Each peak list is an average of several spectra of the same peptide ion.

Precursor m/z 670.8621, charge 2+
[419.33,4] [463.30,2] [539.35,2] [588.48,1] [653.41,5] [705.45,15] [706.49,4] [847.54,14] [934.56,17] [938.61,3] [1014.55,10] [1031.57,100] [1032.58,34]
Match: LPVPSAATANQSGK (0.90)
Formula: C57H97N17O20
Share of listed intensity explained: 94%
Cleavages seen: 5 of 13
Stretches of unproven order: L1-V3, T8-N10, Q11-K14
What each peak is: y(4) at 419.33 | y(7) at 705.45 | y(7) isotope at 706.49 | y(9) at 847.54 | y(10) at 934.56 | y(11)-NH3 at 1014.55 | y(11) at 1031.57 | y(11) isotope at 1032.58

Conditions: Source organism: Zea mays. Fragment ions were generated by HCD. Fragment tolerance: 0.5 m/z.